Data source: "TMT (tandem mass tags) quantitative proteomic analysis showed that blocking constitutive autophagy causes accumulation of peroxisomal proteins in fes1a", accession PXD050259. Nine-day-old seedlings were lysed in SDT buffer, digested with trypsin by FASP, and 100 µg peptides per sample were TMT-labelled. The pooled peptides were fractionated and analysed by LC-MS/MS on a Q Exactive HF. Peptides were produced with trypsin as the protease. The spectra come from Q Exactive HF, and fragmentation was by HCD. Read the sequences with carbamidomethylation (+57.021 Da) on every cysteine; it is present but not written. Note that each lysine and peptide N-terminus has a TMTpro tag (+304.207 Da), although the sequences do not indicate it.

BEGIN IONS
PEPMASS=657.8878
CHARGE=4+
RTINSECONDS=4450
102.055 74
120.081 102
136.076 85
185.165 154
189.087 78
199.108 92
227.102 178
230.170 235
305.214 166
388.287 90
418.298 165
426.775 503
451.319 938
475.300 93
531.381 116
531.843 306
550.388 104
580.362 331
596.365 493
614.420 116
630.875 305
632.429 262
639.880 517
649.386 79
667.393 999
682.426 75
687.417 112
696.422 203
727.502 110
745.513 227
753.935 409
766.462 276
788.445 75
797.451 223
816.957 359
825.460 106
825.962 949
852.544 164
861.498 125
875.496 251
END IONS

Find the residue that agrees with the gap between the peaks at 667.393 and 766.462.
Peak-to-peak difference 99.069; matches valine (V), residue mass 99.068.

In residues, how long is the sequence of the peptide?
Peptide length = 16 residues.

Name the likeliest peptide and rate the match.
KDPLESIDSGVLVSEK (99%)

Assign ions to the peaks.
102.055 imm(E) | 305.214 tag ion | 426.775 b2^2 | 451.319 y1 | 475.300 b3^2 | 531.843 b4^2 | 580.362 y2 | 596.365 b5^2 | 630.875 b6-18^2 | 639.880 b6^2 | 649.386 y3-18 | 667.393 y3 | 687.417 b7-18^2 | 696.422 b7^2 | 753.935 b8^2 | 766.462 y4 | 788.445 b9-18^2 | 797.451 b9^2 | 816.957 b10-18^2 | 825.962 b10^2 | 852.544 b2 | 875.496 b11^2

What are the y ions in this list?
y1, y2, y3 and y4.

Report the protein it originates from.
Magnesium-chelatase subunit ChlI-1, chloroplastic (CHLI1, P16127), residues 403 to 418; number of other genes with the same peptide: 1.